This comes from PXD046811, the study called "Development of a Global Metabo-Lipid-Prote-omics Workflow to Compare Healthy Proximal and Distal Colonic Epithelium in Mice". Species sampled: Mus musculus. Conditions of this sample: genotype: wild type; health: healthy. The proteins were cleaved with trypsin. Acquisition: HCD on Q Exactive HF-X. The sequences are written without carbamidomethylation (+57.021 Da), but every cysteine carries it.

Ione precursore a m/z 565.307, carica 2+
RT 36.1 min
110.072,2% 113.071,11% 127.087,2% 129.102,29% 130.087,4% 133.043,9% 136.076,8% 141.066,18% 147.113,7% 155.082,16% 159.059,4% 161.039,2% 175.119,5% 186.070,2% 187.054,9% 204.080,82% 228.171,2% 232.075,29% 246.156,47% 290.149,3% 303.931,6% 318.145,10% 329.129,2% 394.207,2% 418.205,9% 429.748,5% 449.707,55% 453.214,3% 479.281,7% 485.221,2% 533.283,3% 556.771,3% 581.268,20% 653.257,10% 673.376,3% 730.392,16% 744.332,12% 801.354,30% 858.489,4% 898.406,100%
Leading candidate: GDVKGPQMAVK
Estimated confidence: very likely
Mods: none
Molecular formula: C48H84N14O15S
Cleavages seen: 5 of 10
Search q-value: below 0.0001
Order not shown by the fragments: G1-D2, P6-V10
Labelled peaks:
- y1-H2O, 129.102
- y1-NH3, 130.087
- y1, 147.113
- y2-H2O, 228.171
- y8^2, 429.748
- y9^2, 479.281
- y6, 673.376
- y7, 730.392
- y8, 858.489
Probably co-isolated: CAPGYYGDAR (2+, m/z 565.24): y1 175.119, b2 232.075, y2 246.156, b3 329.129, y4 418.205, y5 581.268, y6 744.332, y7 801.354, y8 898.406